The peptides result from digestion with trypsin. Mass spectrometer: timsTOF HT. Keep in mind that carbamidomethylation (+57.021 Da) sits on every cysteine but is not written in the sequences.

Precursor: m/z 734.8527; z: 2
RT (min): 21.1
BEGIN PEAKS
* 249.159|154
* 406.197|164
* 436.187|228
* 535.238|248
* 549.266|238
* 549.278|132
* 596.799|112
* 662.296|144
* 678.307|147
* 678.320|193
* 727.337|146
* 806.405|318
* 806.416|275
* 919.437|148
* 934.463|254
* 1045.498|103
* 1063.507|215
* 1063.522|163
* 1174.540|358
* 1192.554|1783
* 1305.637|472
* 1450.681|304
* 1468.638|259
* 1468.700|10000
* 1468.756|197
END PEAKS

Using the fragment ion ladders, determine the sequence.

Precursor at m/z 734.8527 and 2+, hence neutral mass 1467.691 Da.

y-ion series, C-terminus onward, starting at 19.018 (water plus a proton):
y? 436.187: +417.169 = a gap, not read here
y? 549.266: +113.079 = L/I
y? 678.307: +129.041 = E
y? 806.405: +128.098 = K
y? 934.463: +128.058 = Q
y? 1063.507: +129.044 = E
y? 1192.554: +129.047 = E
y? 1305.637: +113.083 = L/I
MH+ exceeds the last y ion by 163.06, corresponding to Y

b series read N-terminus first; origin at a proton (1.007):
b? 406.197: +405.190 = a gap, not read here
b? 535.238: +129.041 = E

So far the sequence reads YLEEQKEL[417.169], with masses in place of the unread parts. L = Leu or Ile.

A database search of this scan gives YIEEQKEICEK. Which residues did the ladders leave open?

Gap 417.169 -> C[+57.0215]EK (417.168)
Calculated mass 1467.692 Da; observed 1467.691 Da.

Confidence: 99%
Matched peaks: y3 436.19, y4 549.27, y5 678.31, y6 806.41, y7 934.46, y8 1063.51, y9 1192.55, y10 1305.64, b3 406.20, b4 535.24, y8-H2O 1045.50, y9-H2O 1174.54, a2 249.16, precursor 1468.70